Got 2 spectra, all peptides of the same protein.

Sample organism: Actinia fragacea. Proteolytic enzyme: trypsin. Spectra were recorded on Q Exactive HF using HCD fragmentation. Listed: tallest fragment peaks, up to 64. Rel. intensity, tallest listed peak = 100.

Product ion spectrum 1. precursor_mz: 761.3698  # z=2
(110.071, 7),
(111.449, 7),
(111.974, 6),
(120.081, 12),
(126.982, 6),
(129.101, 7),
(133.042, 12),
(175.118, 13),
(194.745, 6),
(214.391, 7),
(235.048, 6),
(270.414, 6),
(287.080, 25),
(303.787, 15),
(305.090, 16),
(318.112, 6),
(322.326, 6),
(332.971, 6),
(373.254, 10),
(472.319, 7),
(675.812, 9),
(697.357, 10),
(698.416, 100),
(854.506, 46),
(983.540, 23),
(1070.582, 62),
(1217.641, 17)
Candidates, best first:
#1 GSC[+57.0215]FSEGVPEVVVR (prob. 99%)
Peak labels:
(110.071, 7) <?>,
(111.449, 7) <?>,
(111.974, 6) <?>,
(120.081, 12) <immonium F>,
(126.982, 6) <?>,
(129.101, 7) <?>,
(133.042, 12) <immonium C(cam)>,
(175.118, 13) <y1>,
(194.745, 6) <?>,
(214.391, 7) <?>,
(235.048, 6) <?>,
(270.414, 6) <?>,
(287.080, 25) <b3-H2O>,
(303.787, 15) <?>,
(305.090, 16) <b3>,
(318.112, 6) <?>,
(322.326, 6) <?>,
(332.971, 6) <?>,
(373.254, 10) <y3>,
(472.319, 7) <y4>,
(675.812, 9) <?>,
(697.357, 10) <?>,
(698.416, 100) <y6>,
(854.506, 46) <y8>,
(983.540, 23) <y9>,
(1070.582, 62) <y10>,
(1217.641, 17) <y11>

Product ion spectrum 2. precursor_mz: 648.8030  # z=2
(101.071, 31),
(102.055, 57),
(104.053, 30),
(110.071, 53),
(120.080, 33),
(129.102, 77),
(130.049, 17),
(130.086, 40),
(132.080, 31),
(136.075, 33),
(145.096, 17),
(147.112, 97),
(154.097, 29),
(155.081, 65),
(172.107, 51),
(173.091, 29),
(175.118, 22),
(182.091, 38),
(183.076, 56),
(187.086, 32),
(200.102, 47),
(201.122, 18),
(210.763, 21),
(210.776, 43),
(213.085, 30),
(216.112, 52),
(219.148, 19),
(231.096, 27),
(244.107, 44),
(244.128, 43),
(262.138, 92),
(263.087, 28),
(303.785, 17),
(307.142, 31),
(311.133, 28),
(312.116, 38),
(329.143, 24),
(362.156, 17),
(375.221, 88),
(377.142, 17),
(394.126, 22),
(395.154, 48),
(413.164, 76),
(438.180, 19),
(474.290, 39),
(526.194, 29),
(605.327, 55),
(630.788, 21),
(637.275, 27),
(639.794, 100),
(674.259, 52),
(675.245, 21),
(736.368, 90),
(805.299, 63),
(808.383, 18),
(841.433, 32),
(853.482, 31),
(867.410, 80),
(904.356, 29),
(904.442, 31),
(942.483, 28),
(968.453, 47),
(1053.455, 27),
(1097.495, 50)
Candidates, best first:
#1 QAETMMMVIDK (prob. 99%)
Peak labels:
(101.071, 31) <a1>,
(102.055, 57) <immonium E>,
(104.053, 30) <immonium M>,
(110.071, 53) <?>,
(120.080, 33) <?>,
(129.102, 77) <y1-H2O>,
(130.049, 17) <?>,
(130.086, 40) <y1-NH3>,
(132.080, 31) <?>,
(136.075, 33) <?>,
(145.096, 17) <?>,
(147.112, 97) <y1>,
(154.097, 29) <?>,
(155.081, 65) <?>,
(172.107, 51) <a2>,
(173.091, 29) <?>,
(175.118, 22) <?>,
(182.091, 38) <b2-H2O>,
(183.076, 56) <b2-NH3>,
(187.086, 32) <?>,
(200.102, 47) <b2>,
(201.122, 18) <?>,
(210.763, 21) <?>,
(210.776, 43) <?>,
(213.085, 30) <internal ET-H2O>,
(216.112, 52) <?>,
(219.148, 19) <?>,
(231.096, 27) <internal ET>,
(244.107, 44) <?>,
(244.128, 43) <y2-H2O>,
(262.138, 92) <y2>,
(263.087, 28) <internal MM>,
(303.785, 17) <?>,
(307.142, 31) <?>,
(311.133, 28) <b3-H2O>,
(312.116, 38) <b3-NH3>,
(329.143, 24) <b3>,
(362.156, 17) <internal MMV>,
(375.221, 88) <y3>,
(377.142, 17) <?>,
(394.126, 22) <internal MMM>,
(395.154, 48) <?>,
(413.164, 76) <b4-NH3>,
(438.180, 19) <?>,
(474.290, 39) <y4>,
(526.194, 29) <?>,
(605.327, 55) <y5>,
(630.788, 21) <?>,
(637.275, 27) <?>,
(639.794, 100) <p-H2O++>,
(674.259, 52) <b6-H2O>,
(675.245, 21) <b6-NH3>,
(736.368, 90) <y6>,
(805.299, 63) <b7-H2O>,
(808.383, 18) <?>,
(841.433, 32) <?>,
(853.482, 31) <?>,
(867.410, 80) <y7>,
(904.356, 29) <?>,
(904.442, 31) <?>,
(942.483, 28) <?>,
(968.453, 47) <y8>,
(1053.455, 27) <?>,
(1097.495, 50) <y9>

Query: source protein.
Calcium-binding protein LPS1-alpha-like (LOC116299632, A0A6P8IDD9, Actinia tenebrosa).

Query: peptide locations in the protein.
GSCFSEGVPEVVVR (296-309), QAETMMMVIDK (342-352).

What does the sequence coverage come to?
A total of 25 of 453 residues (6%).